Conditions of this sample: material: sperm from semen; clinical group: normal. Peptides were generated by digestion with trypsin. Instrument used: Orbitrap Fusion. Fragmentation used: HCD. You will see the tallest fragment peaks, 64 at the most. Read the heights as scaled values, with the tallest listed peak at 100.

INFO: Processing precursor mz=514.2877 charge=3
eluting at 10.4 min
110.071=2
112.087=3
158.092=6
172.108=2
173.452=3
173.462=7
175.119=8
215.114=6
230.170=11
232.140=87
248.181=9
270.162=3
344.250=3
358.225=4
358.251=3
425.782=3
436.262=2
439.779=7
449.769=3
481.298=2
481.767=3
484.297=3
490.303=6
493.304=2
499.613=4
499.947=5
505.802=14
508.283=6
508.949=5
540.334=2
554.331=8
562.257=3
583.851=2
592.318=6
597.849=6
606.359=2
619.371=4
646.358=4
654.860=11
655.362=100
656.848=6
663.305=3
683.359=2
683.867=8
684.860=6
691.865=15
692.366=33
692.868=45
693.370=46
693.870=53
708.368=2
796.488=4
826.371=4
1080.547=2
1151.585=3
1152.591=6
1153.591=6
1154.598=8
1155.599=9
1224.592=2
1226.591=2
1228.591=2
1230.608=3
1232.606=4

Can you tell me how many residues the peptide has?
9 residues.

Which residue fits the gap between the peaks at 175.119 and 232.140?
For a gap of 57.021, the match is glycine (G), with residue mass 57.021.

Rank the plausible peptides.
(tmt)-QK(tmt)YTQSN(deam)GR (confidence 99%)

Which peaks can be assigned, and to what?
b7^2 = 655.362; y2 = 232.140; intact tag = 230.170; y1 = 175.119; b8^2 = 683.867; b5^2 = 554.331; b3^2 = 439.779; b4^2 = 490.303; precursor-H2O^3 = 508.283; y1-NH3 = 158.092; y8^2 = 592.318; y2-NH3 = 215.114; b6^2 = 597.849; y7 = 826.371; b7-H2O^2 = 646.358; b2^2 = 358.251; y6 = 663.305; immonium R-NH3 = 112.087; y5 = 562.257; b4-H2O^2 = 481.298